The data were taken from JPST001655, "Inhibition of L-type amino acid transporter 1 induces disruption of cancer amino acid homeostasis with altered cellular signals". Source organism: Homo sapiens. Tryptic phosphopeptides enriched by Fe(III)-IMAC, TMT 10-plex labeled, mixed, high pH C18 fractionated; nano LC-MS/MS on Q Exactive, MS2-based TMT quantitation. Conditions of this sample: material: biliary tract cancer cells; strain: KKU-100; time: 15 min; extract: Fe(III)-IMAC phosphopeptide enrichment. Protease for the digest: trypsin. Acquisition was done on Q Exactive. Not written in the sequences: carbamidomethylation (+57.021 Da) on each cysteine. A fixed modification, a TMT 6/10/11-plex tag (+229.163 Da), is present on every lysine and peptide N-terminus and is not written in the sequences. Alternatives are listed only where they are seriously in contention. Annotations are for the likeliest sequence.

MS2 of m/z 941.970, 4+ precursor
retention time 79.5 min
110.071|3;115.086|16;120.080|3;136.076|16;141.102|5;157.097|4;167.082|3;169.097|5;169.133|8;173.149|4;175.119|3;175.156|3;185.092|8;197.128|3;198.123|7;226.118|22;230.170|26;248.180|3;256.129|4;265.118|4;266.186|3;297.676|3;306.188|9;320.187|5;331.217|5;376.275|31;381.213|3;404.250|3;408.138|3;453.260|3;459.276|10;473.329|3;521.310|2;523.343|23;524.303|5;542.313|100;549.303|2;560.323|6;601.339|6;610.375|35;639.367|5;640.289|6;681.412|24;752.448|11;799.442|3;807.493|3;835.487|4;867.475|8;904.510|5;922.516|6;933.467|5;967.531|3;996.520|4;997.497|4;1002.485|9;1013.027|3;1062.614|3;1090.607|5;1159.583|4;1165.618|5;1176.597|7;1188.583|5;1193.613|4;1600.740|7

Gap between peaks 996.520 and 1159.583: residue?
Peak-to-peak difference 163.063; matches tyrosine (Y), residue mass 163.063.

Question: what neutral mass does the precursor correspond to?
Result 3763.851 Da; calc: (m/z − 1.00728) × 4.

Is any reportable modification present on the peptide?
Reportable modification: yes; phosphorylation on T3.

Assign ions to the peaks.
y1 +K (376.275); y2 +F (523.343); y3 +S (610.375); y4 +A (681.412); y5 +A (752.448); y6 +D (867.475); y7 +E (996.520); y8 +Y (1159.583); y16^2 (1013.027); y19^2 +PTE (1176.597); b1 +T (331.217); b2 +Q (459.276); b3 +T(ph) (640.289); b6 +PPV (933.467); b9 +SPA (1188.583); b3-98 (542.313); b4-98 (639.367); b6-98 (835.487); b7-98 (922.516); b7-18 (1002.485); b9-98 (1090.607); internal PA-28 (141.102); internal SP-28 (157.097); internal SP-18 (167.082); internal PA (169.097); internal PV-28 (169.133); internal SP (185.092); internal PV (197.128); internal PQ-28 (198.123); internal PQ (226.118); internal SPA (256.129); internal PPVS (381.213); internal YED (408.138); internal PPVSPA (549.303); F immonium (120.080); Y immonium (136.076); intact tag (230.170)

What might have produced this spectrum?
TQT(ph)PPVSPAPQPTEERLPSSPVYEDAASFK (0.90)

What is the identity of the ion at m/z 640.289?
The peak at m/z 640.289 is b3: the first 3 residues (TQT), charge 1+.

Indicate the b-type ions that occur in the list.
b1, b2, b3, b6 and b9.